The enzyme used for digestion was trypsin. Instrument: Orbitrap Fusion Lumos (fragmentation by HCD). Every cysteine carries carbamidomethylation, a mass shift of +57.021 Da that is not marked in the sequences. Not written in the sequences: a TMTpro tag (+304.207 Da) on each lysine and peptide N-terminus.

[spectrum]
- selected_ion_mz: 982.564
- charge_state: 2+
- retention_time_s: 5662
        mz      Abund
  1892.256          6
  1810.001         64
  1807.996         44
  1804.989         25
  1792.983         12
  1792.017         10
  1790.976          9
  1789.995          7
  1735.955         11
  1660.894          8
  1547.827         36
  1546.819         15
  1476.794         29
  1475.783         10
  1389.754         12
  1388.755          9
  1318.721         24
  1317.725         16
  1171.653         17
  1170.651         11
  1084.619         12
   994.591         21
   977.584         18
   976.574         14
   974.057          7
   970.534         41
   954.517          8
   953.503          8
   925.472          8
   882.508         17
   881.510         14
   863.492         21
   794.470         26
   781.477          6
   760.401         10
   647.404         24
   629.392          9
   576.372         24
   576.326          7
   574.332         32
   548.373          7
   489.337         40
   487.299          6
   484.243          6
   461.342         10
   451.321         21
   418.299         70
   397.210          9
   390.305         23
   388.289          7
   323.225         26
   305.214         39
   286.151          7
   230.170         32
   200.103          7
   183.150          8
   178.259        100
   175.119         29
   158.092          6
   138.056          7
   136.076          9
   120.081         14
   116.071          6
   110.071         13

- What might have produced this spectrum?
  LASAFSLPIGESLAQR
Reliability: very strong, 99%
Close rivals: n/a

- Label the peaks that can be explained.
  418.30 b1, 970.53 y9, 489.34 b2, 305.21 cleaved tag, 574.33 y5, 175.12 y1, 794.47 b5, 647.40 b4, 576.37 b3, 1318.72 y12 isotope, 390.31 a1, 863.49 b6-H2O, 994.59 b7, 1317.73 y12, 1546.82 y15, 881.51 b6, 976.57 b7-H2O, 120.08 F immonium, 1389.75 y13 isotope, 1170.65 y11, 1475.78 y14, 461.34 a2, 760.40 y7, 1388.76 y13, 629.39 b4-H2O, 397.21 internal PIGE, 953.50 y9-NH3, 548.37 a3, 1790.00 b15, 286.15 y2-NH3, 974.06 parent-NH3++, 200.10 internal AQ, 484.24 internal PIGES, 487.30 y4, 158.09 y1-NH3

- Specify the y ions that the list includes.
  y1, y4, y5, y7, y9, y11, y12, y13, y14 and y15.

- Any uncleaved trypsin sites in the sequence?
  No.